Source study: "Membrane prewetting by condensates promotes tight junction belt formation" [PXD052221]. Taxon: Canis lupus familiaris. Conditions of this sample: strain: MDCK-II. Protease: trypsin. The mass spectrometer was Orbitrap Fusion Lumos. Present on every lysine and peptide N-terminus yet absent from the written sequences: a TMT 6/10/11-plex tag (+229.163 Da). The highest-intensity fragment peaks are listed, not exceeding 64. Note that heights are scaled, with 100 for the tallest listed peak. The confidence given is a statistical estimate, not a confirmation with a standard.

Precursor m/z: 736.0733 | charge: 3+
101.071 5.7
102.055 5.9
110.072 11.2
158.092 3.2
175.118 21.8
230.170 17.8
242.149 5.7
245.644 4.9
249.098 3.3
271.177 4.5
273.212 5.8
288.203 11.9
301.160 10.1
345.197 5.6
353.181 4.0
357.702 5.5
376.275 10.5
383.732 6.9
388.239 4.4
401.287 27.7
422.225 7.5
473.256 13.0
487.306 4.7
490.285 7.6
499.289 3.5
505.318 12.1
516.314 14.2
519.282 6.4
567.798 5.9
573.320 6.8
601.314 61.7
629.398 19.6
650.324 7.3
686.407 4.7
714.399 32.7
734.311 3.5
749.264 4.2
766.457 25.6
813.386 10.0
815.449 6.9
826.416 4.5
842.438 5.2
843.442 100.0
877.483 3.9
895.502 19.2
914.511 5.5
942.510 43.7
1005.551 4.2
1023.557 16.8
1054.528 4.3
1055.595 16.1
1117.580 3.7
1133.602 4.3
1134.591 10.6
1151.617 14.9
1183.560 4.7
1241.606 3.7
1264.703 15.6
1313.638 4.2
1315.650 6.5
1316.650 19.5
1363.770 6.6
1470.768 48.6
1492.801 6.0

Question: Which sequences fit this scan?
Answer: DQQLEVLQQEHLDLLR (0.99)

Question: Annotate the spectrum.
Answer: immonium Q (101.071), immonium E (102.055), immonium H (110.072), y1-NH3 (158.092), y1 (175.118), intact tag (230.170), QL internal (242.149), y2-NH3 (271.177), y2 (288.203), b1 (345.197), y6(2+) (383.732), y3 (401.287), b2 (473.256), y4-NH3 (499.289), y4 (516.314), y9-NH3(2+) (567.798), a3 (573.320), b3 (601.314), y5 (629.398), a4 (686.407), b4 (714.399), y6 (766.457), a5 (815.449), b5-NH3 (826.416), b5 (843.442), y7-H2O (877.483), y7 (895.502), a6 (914.511), b6 (942.510), y8-H2O (1005.551), y8 (1023.557), b7 (1055.595), y9-H2O (1133.602), y9-NH3 (1134.591), y9 (1151.617), y10 (1264.703), y11 (1363.770), y12 (1492.801)